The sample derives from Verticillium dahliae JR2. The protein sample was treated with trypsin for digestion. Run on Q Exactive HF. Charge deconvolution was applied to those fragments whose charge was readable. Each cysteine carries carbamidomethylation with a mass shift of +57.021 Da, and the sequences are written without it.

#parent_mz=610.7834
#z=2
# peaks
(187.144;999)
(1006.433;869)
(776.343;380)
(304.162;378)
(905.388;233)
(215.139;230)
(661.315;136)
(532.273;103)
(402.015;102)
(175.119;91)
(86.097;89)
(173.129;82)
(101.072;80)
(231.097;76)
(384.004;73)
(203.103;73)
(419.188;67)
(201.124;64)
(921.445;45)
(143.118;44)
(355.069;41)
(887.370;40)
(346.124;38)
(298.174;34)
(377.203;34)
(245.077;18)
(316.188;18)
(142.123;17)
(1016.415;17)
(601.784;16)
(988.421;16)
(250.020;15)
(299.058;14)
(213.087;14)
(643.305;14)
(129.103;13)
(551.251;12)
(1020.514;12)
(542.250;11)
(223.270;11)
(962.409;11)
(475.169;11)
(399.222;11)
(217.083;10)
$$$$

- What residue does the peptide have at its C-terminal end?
  Arginine, i.e. R.

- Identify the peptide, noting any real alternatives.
  - TLTEDEIDER - 0.99

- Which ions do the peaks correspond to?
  {"a2+": 187.144, "y8+": 1006.433, "y6+": 776.343, "y2+": 304.162, "y7+": 905.388, "b2+": 215.139, "y5+": 661.315, "y4+": 532.273, "y1+": 175.119, "imm. L/I": 86.097, "internal TE": 231.097, "internal TE-CO": 203.103, "y3+": 419.188, "y7-H2O+": 887.370, "internal TED": 346.124, "b3-H2O+": 298.174, "internal ED": 245.077, "b3+": 316.188, "parent-H2O++": 601.784, "y8-H2O+": 988.421, "internal TE-H2O": 213.087, "y5-H2O+": 643.305, "y9-H2O++": 551.251, "b5-H2O+": 542.250, "internal TEDE": 475.169, "internal ED-CO": 217.083}

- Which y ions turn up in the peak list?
  y1, y2, y3, y4, y5, y6, y7 and y8.

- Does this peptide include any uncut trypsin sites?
  Count: 0.

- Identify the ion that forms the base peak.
  The signal at m/z 187.144 corresponds to a2+, namely the first 2 residues (TL), charge 1+, minus CO.

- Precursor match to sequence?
  With a calculated m/z of 610.7857, the error comes to -3.7 ppm.